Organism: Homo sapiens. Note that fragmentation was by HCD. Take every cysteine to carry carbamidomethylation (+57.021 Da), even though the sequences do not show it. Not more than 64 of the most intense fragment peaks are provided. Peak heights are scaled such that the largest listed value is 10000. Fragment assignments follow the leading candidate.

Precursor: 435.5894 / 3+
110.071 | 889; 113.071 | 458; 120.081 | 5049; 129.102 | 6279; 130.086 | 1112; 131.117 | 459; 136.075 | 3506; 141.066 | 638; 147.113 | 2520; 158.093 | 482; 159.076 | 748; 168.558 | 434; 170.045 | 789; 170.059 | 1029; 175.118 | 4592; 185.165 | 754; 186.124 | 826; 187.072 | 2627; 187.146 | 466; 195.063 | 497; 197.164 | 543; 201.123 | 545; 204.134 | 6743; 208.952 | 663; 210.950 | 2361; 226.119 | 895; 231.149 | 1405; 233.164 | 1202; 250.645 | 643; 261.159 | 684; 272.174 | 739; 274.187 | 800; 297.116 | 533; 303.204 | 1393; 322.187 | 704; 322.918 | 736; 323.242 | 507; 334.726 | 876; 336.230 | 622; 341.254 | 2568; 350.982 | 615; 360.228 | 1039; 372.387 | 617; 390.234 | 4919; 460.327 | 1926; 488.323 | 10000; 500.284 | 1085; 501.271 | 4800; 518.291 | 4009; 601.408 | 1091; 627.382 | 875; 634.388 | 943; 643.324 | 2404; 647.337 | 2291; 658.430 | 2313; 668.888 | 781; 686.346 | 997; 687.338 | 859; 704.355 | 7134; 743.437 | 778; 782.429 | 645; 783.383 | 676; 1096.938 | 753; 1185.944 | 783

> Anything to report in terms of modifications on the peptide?
The answer is no.

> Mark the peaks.
b4 488.323 | y7 704.355 | y2 204.134 | y1-H2O 129.102 | F immonium 120.081 | y4 390.234 | y5-NH3 501.271 | y5 518.291 | int. GE 187.072 | b3 341.254 | y1 147.113 | b6 658.430 | y6 647.337 | a4 460.327 | y3 303.204 | int. FL-CO 233.164 | y1-NH3 130.086 | b5 601.408 | y5-H2O 500.284 | int. LVF 360.228 | y7-H2O 686.346 | y2-H2O 186.124 | int. GE-CO 159.076 | int. FL 261.159 | y5-H2O²⁺ 250.645 | b3-H2O 323.242

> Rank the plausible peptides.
{"KLVFLGEQSVGK": "99%"}

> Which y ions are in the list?
y1, y2, y3, y4, y5, y6 and y7.